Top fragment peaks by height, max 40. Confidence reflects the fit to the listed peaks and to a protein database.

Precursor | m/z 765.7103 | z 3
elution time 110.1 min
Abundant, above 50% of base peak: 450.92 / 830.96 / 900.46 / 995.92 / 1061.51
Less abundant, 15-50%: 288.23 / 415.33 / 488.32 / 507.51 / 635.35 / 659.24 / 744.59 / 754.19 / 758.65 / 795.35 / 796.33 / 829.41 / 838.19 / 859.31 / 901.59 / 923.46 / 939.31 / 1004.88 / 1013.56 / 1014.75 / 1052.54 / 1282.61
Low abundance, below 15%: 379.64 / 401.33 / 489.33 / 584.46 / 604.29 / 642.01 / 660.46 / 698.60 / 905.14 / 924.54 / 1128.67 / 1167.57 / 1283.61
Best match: [+229.1629]-NTDVVAALDDEQC[+57.0215]M[+15.9949]SIIR [99%]
Chemical formula: C91[13C]4H160N25[15N]O35S2; Monoisotopic mass: 2294.1085 Da; Intensity explained: 60%; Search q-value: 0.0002; From protein: Trehalase (PAPYR_6111, A0ABQ8UFV5); Residues: 881-898; Taxon: Paratrimastix pyriformis
Fragment assignments: 288.23 is y2 | 401.33 is y3 | 488.32 is y4 | 635.35 is y5 | 795.35 is y6 | 923.46 is y7 | 1052.54 is y8 | 1167.57 is y9 | 584.46 is y9++ | 1282.61 is y10 | 642.01 is y10++ | 698.60 is y11++ | 659.24 is b4 | 829.41 is b6 | 900.46 is b7 | 450.92 is b7++ | 1013.56 is b8 | 507.51 is b8++ | 1128.67 is b9 | 830.96 is b13++ | 1004.88 is b16++ | 489.33 is y4 isotope | 796.33 is y6 isotope | 901.59 is b7 isotope | 924.54 is y7 isotope | 1283.61 is y10 isotope

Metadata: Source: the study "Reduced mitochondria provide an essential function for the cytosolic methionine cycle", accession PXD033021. Sample origin: Paratrimastix pyriformis. enzyme=trypsin. Tandem mass spectra were obtained on Orbitrap Fusion by means of CID fragmentation. MS2 resolution: low (0.5 m/z tolerance).